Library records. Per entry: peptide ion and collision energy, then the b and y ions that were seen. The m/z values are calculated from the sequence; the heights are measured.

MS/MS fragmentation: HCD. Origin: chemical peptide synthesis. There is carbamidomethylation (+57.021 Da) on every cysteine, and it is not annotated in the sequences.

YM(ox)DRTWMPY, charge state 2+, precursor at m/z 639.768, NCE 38
182.081 <6> y1
279.134 <100> y2
311.106 <2> b2
342.145 <1> b5++
410.174 <1> y3
435.184 <2> b6++
582.234 <3> b4
683.282 <6> b5
869.361 <15> b6
968.429 <3> y7
1000.402 <13> b7

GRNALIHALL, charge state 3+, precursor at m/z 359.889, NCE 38
132.102 <30> y1
214.130 <14> b2
328.173 <31> b3
381.722 <10> b7++
399.210 <29> b4
453.282 <2> y4
512.294 <47> b5
625.378 <100> b6

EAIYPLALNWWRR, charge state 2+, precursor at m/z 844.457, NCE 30
175.119 <59> y1
201.087 <87> b2
314.171 <100> b3
331.220 <4> y2
477.234 <8> b4
501.275 <7> y7++
517.299 <4> y3
574.287 <5> b5
606.343 <74> y9++
687.371 <5> b6
687.875 <56> y10++
703.379 <4> y4
744.417 <20> y11++
758.408 <6> b7
779.936 <72> y12++
817.422 <7> y5
871.492 <6> b8
930.506 <7> y6
985.535 <11> b9
1001.543 <10> y7
1114.627 <4> y8
1211.680 <55> y9
1357.694 <17> b11
1374.743 <7> y10
1513.795 <15> b12

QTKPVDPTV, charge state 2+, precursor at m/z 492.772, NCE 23
118.086 <37> y1
219.134 <20> y2
230.114 <10> b2
316.187 <100> y3
383.708 <29> b7++
431.214 <26> y4
434.232 <76> b8++
554.330 <8> b5
627.335 <13> y6
669.357 <57> b6
755.430 <21> y7
856.477 <6> y8
867.457 <26> b8

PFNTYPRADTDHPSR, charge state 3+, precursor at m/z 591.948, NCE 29
175.119 <9> y1
245.128 <16> b2
248.635 <1> y4++
359.171 <5> b3
359.204 <3> y3
460.219 <2> b4
496.263 <46> y4
576.281 <13> y10++
582.278 <2> b10++
639.791 <4> b11++
657.813 <15> y11++
708.337 <20> y12++
712.337 <5> y6
756.847 <15> b13++
765.358 <100> y13++
838.892 <79> y14++

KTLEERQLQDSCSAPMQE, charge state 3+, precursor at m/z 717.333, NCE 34
148.060 <94> y1
230.150 <10> b2
276.119 <78> y2
407.159 <16> y3
499.785 <9> b8++
504.212 <70> y4
563.814 <37> b9++
621.328 <66> b10++
664.844 <43> b11++
744.859 <32> b12++
757.420 <11> b6
788.375 <51> b13++
823.894 <100> b14++
998.563 <31> b8
1126.621 <18> b9
1241.648 <13> b10

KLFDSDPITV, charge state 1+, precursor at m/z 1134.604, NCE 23
429.271 <5> y4
504.282 <14> b4
591.314 <5> b5
706.341 <100> b6
893.425 <6> y8
916.477 <31> b8
1006.509 <4> y9
1017.525 <25> b9

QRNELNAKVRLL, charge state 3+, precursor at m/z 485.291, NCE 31
132.102 <5> y1
245.186 <3> y2
264.630 <18> b4++
285.167 <4> b2
314.729 <11> y5++
321.172 <5> b5++
350.247 <12> y6++
378.193 <9> b6++
399.210 <8> b3
401.287 <13> y3
407.269 <11> y7++
413.712 <2> b7++
463.811 <10> y8++
500.355 <100> y4
528.253 <96> b4
585.354 <4> y10++
628.450 <54> y5
641.337 <40> b5
699.488 <53> y6
755.379 <29> b6
813.531 <42> y7
826.417 <15> b7

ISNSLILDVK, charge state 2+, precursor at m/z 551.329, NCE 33
147.113 <65> y1
201.123 <86> b2
246.181 <55> y2
315.166 <18> b3
361.208 <25> y3
402.198 <17> b4
474.292 <39> y4
515.282 <16> b5
587.376 <50> y5
700.460 <27> y6
787.492 <43> y7
901.535 <66> y8
988.567 <100> y9

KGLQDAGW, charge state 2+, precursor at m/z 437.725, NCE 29
186.124 <2> b2
205.097 <100> y1
214.137 <1> b4++
262.119 <92> y2
271.650 <4> b5++
299.208 <8> b3
307.169 <3> b6++
333.156 <3> y3
335.680 <1> b7++
427.266 <16> b4
448.183 <3> y4
542.293 <36> b5
576.241 <1> y5
613.330 <42> b6
670.352 <98> b7

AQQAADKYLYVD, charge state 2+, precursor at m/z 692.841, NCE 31
134.045 <6> y1
200.103 <100> b2
233.113 <73> y2
328.162 <44> b3
357.182 <1> b7++
396.177 <9> y3
399.199 <24> b4
438.714 <6> b8++
470.236 <16> b5
495.256 <5> b9++
509.261 <2> y4
576.788 <2> b10++
585.263 <17> b6
672.324 <2> y5
713.358 <15> b7
800.419 <7> y6
876.421 <60> b8
915.446 <10> y7
986.483 <14> y8
989.505 <100> b9
1057.520 <14> y9
1152.568 <52> b10
1185.579 <10> y10

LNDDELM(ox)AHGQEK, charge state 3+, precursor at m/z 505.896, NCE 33
147.113 <59> y1
228.134 <33> b2
276.155 <16> y2
343.161 <8> b3
404.214 <12> y3
408.687 <18> y7++
461.235 <48> y4
465.229 <43> y8++
529.750 <43> y9++
587.264 <37> y10++
598.294 <46> y5
644.777 <91> y11++
669.331 <49> y6
701.799 <100> y12++
816.367 <38> y7
929.451 <15> y8

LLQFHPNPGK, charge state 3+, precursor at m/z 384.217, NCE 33
147.113 <26> y1
204.134 <13> y2
227.175 <11> b2
256.645 <6> y5++
301.187 <100> y3
325.174 <18> y6++
355.234 <2> b3
398.709 <9> y7++
415.230 <18> y4
462.738 <5> y8++
512.283 <84> y5
519.280 <20> y9++
639.361 <2> b5
649.342 <18> y6
796.410 <20> y7
924.469 <2> y8

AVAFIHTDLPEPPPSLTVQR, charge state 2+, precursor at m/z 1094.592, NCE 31
171.113 <6> b2
175.119 <9> y1
242.150 <26> b3
303.178 <4> y2
389.218 <27> b4
402.246 <3> y3
502.302 <8> b5
503.294 <8> y4
616.378 <1> y5
639.361 <24> b6
740.409 <16> b7
800.462 <5> y7
843.944 <24> y15++
855.436 <39> b8
897.515 <11> y8
900.486 <3> y16++
968.520 <37> b9
974.020 <2> y17++
994.568 <100> y9
1009.539 <4> y18++
1065.573 <2> b10
1123.611 <5> y10
1194.615 <17> b11
1220.663 <100> y11
1291.668 <2> b12
1333.747 <23> y12
1448.774 <19> y13
1549.822 <25> y14
1686.881 <16> y15
1799.965 <2> y16